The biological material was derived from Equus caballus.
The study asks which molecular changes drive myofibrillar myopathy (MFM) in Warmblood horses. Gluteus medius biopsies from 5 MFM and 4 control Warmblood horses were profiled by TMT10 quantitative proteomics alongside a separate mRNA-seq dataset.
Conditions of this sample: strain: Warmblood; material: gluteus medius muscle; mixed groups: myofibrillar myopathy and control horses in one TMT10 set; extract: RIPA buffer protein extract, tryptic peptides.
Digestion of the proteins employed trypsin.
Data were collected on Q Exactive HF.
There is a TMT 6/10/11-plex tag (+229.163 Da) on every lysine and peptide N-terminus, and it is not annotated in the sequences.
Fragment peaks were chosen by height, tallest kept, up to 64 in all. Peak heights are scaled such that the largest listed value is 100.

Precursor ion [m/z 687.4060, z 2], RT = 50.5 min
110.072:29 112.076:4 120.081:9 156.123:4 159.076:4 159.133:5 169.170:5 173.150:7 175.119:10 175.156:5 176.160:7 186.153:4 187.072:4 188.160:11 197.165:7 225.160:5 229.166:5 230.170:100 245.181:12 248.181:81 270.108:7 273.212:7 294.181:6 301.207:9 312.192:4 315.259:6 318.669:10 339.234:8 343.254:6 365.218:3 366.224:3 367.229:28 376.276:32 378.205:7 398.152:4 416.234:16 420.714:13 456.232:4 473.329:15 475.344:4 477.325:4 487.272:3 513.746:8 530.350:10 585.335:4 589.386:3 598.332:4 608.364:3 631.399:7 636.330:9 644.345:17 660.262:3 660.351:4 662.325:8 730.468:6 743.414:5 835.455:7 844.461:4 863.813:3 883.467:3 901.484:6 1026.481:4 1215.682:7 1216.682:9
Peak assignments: cleaved tag at 230.17; y_1 at 376.28; b_4 at 644.35; b_2 at 416.23; y_2 at 473.33; y_3 at 530.35; b_1 at 301.21; y_4 at 631.40; a_1 at 273.21; y_5 at 730.47; b_7 at 901.48; b_5 at 743.41; b_6 at 844.46; b_7-H2O at 883.47
First choice: ADIDVTGPK (prob. 0.98)
Calculated mass: 1372.7968 Da; Mass error: +0.5 ppm; Share of listed intensity explained: 36%; Protein's organism: Equus caballus; Order not fixed by the main ion series: I3-D4